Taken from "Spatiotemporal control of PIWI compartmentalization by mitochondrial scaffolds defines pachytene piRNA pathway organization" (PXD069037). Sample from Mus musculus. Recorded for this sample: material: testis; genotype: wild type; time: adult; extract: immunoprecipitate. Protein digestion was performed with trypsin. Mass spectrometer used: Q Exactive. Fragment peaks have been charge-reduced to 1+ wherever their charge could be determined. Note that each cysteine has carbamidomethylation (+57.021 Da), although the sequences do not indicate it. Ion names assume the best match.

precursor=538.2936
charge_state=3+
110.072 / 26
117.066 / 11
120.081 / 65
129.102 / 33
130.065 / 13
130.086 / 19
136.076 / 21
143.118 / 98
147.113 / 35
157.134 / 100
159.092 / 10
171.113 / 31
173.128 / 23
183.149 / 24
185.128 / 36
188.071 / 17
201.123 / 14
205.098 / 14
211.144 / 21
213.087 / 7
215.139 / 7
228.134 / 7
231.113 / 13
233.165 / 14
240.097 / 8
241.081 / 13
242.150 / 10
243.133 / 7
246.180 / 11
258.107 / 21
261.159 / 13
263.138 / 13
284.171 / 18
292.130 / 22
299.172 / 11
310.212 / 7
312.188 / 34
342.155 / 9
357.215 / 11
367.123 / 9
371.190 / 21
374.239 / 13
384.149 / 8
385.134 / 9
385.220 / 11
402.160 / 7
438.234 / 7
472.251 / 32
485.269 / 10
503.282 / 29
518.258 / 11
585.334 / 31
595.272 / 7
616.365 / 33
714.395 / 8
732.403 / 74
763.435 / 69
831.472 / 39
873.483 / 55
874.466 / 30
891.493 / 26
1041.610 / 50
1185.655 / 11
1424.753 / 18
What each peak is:
147.11	y(1) +K
284.17	y(2) +H
385.22	y(3) +T
472.25	y(4) +S
585.33	y(5) +L
732.40	y(6) +F
831.47	y(7) +V
1041.61	y(9) +PL
1185.66	y(11) +GS
171.11	b(2) +AV
299.17	b(3) +Q
129.10	y(1)-H2O
130.09	y(1)-NH3
714.40	y(6)-H2O
1424.75	y(13)-H2O
143.12	a(2)
310.21	int PLV
402.16	int QEGS
110.07	imm. H
120.08	imm. F
Candidate sequences:
1. AVQEGSPLVFLSTHK: almost certain
Modifications: none
Chemical formula: C73H117N19O22
Calculated monoisotopic mass: 1611.8621 Da
Explained intensity: 42%
Cleavages seen: 11 of 14
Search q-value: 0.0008
Protein: Glycerol-3-phosphate acyltransferase 2, mitochondrial (Gpat2, Q14DK4)
Protein positions: 192-206
Observed mass: 1611.859 Da